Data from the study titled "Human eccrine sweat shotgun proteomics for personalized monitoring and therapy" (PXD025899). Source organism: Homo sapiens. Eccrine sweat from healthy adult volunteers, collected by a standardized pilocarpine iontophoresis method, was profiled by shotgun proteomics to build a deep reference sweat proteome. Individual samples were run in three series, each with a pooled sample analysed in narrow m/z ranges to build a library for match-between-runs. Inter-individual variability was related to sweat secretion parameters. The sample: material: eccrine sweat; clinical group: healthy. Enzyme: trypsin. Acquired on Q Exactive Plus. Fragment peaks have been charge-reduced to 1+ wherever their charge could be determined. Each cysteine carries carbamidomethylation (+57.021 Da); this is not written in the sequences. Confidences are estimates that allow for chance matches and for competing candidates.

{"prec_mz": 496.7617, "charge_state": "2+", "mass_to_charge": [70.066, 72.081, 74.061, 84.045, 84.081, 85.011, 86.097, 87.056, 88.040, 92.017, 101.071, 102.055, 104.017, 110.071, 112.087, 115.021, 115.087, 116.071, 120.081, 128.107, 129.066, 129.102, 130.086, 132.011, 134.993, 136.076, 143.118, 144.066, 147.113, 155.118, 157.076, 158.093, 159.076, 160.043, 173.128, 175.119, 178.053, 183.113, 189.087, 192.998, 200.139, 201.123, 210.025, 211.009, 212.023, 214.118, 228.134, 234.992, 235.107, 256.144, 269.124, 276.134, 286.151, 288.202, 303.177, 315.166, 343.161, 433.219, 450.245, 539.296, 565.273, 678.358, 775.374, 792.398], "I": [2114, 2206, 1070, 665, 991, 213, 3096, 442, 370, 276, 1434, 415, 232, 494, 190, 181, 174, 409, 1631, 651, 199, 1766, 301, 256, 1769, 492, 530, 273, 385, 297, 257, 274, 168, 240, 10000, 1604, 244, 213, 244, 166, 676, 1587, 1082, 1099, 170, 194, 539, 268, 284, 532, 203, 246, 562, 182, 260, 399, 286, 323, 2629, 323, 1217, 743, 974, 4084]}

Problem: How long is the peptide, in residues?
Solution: Residue count: 8.

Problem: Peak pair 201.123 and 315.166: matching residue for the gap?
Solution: The distance between the peaks is 114.043, which fits the residue mass of asparagine (N), 114.043.

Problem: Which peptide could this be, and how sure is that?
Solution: TVNLDFQR [high, 99%]

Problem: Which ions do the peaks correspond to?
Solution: 175.119 = y(1) +R, 303.177 = y(2) +Q, 450.245 = y(3) +F, 565.273 = y(4) +D, 678.358 = y(5) +L, 792.398 = y(6) +N, 201.123 = b(2) +TV, 315.166 = b(3) +N, 158.093 = y(1)-NH3, 286.151 = y(2)-NH3, 433.219 = y(3)-NH3, 775.374 = y(6)-NH3, 183.113 = b(2)-H2O, 74.061 = a(1), 173.128 = a(2), 200.139 = internal-NL-CO, 214.118 = internal-VN, 228.134 = internal-NL, 276.134 = internal-FQ, 343.161 = internal-NLD, 72.081 = V immonium, 84.045 = Q-NH3 immonium, 86.097 = L/I immonium, 87.056 = N immonium, 88.040 = D immonium, 101.071 = Q immonium, 112.087 = R-NH3 immonium, 120.081 = F immonium

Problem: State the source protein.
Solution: Acid ceramidase (ASAH1, Q13510), residues 186 to 193.

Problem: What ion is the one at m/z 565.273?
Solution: The ion y(4) gives the peak at m/z 565.273; it corresponds to the last 4 residues (DFQR), charge 1+.